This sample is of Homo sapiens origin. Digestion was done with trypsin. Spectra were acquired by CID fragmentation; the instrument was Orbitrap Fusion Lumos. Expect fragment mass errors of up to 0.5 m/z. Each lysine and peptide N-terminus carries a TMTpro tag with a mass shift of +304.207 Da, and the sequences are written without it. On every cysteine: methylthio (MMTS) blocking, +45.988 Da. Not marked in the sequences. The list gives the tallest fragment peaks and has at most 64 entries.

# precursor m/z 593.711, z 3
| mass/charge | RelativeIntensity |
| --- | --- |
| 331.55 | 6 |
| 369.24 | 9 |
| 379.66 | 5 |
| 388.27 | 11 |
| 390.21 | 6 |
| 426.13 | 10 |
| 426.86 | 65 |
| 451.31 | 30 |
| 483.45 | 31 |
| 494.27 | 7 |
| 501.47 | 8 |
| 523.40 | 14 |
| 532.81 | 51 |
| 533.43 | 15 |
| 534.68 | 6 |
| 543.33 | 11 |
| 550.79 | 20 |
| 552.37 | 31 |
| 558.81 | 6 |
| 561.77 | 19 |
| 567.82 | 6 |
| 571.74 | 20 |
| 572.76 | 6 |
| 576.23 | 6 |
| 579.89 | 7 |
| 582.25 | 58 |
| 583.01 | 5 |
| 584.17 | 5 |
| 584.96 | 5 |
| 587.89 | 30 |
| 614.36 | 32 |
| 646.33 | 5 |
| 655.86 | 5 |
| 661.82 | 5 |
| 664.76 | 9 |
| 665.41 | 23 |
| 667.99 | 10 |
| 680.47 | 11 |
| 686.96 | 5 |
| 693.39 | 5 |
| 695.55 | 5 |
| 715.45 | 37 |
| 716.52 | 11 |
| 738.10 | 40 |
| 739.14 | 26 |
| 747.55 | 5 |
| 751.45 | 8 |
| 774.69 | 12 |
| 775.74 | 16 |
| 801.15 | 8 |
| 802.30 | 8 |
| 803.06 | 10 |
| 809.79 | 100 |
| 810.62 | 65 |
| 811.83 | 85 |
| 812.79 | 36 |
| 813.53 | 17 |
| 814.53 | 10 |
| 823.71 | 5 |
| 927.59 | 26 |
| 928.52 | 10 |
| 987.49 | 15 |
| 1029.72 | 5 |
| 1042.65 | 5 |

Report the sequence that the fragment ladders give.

Since the precursor at m/z 593.711 has charge 3+, its neutral mass is 1778.111 Da.

y series (read from the C-terminus; start 19.018, water plus a proton):
y1 451.31: +432.29 = K(+304.21)
y2 552.37: +101.06 = T
y3 715.45: +163.08 = Y
y5 927.59: +212.14 = a mass that would fit D + P, or L/I + V
y6 1042.65: +115.06 = D
The last y ion falls 736.47 short of MH+, which corresponds to K(+304.21) with the terminal +304.21

Reading, N- to C-terminus: KD(212.14 Da)YTK (unresolved stretches are given as masses).

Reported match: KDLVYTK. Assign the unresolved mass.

212.14 = LV (calculated 212.152)
Total: 1778.112 Da calculated, 1778.111 Da from the precursor.

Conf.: very high, 99%
Peak assignments: b1++ 369.24; b2++ 426.86; y1 451.31; b3++ 483.45; b4++ 532.81; y2 552.37; precursor-H2O+++ 587.89; b5++ 614.36; y3 715.45; y3 13C 716.52; y5 927.59; y5 13C 928.52; y6 1042.65